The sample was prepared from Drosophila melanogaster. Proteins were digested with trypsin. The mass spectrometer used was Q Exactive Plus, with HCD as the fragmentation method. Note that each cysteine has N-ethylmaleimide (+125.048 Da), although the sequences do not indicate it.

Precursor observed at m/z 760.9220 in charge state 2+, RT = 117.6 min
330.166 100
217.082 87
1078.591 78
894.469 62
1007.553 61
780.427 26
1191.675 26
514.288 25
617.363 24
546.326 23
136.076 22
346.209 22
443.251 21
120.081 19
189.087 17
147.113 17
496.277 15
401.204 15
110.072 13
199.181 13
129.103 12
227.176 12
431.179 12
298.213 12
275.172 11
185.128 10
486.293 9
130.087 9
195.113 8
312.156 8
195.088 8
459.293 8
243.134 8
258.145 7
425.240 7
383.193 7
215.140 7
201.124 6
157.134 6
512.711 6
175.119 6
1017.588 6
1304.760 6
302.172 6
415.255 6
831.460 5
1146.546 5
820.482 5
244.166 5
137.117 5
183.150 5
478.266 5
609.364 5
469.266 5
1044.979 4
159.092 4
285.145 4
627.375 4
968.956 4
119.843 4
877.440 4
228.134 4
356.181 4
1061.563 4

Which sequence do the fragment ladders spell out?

Precursor neutral mass is 1519.829 Da (m/z 760.9220, charge state 2+).

For the y series, read from the C-terminus and start from water plus a proton (19.018):
y1 147.113: +128.095 = K
y2 275.172: +128.059 = Q
y3 346.209: +71.037 = A
y4 459.293: +113.084 = L/I
y5 546.326: +87.033 = S
y6 617.363: +71.037 = A
y7 780.427: +163.064 = Y
y8 894.469: +114.042 = N
y9 1007.553: +113.084 = L/I
y10 1078.591: +71.038 = A
y11 1191.675: +113.084 = L/I
y12 1304.760: +113.085 = L/I
From the last y ion to the intact peptide (MH+): 216.08 = possibly D + T, or E + S (order not shown)

b series (read from the N-terminus; start 1.007, a proton):
b2 217.082: +216.075 = possibly D + T, or E + S (order not shown)
b3 330.166: +113.084 = L/I
b4 443.251: +113.085 = L/I
b5 514.288: +71.037 = A
b6 627.375: +113.087 = L/I

Result: <gap 216.075>LLALNYASLAQK, incomplete where a mass is shown. L is written for L/I.

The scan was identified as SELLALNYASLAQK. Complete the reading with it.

216.075 Da is SE, whose residues add up to 216.075.
Total: 1519.825 Da calculated, 1519.829 Da from the precursor.

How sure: 99%
Peaks accounted for: y1-H2O = 129.103, y1-NH3 = 130.087, Y immonium = 136.076, y1 = 147.113, LA-CO internal = 157.134, LA internal = 185.128, a2 = 189.087, LL-CO internal = 199.181, SL internal = 201.124, EL-CO internal = 215.140, b2 = 217.082, LL internal = 227.176, LN internal = 228.134, EL internal = 243.134, y2-NH3 = 258.145, y2 = 275.172, LLA internal = 298.213, a3 = 302.172, b3-H2O = 312.156, b3 = 330.166, y3 = 346.209, a4 = 415.255, b4-H2O = 425.240, b4 = 443.251, y4 = 459.293, a5 = 486.293, b5-H2O = 496.277, b5 = 514.288, y5 = 546.326, b6-H2O = 609.364, y6 = 617.363, b6 = 627.375, y7 = 780.427, y8-NH3 = 877.440, y8 = 894.469, y9 = 1007.553, y10-NH3 = 1061.563, y10 = 1078.591, y11 = 1191.675, y12 = 1304.760